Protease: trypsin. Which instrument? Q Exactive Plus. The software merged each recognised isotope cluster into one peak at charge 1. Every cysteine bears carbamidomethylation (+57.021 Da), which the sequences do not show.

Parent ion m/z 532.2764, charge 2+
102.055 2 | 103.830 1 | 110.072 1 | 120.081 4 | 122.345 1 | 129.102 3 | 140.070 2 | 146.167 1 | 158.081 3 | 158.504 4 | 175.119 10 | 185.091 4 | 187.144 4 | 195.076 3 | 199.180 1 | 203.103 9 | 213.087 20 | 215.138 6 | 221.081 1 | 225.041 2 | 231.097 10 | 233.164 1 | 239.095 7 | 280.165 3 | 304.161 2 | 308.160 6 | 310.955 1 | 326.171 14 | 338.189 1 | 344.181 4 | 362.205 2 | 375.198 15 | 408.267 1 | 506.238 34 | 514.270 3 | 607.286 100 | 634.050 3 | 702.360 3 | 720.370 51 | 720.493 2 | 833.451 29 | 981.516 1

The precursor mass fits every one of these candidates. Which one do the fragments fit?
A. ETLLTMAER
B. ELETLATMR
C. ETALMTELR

It's A: ETLLTMAER.

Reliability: 99%
Peak annotations:
175.119 y1
304.161 y2
375.198 y3
506.238 y4
607.286 y5
720.370 y6
833.451 y7
231.097 b2
344.181 b3
702.360 y6-H2O
213.087 b2-H2O
326.171 b3-H2O
102.055 a1
203.103 a2
187.144 int(TL-CO)
215.138 int(TL)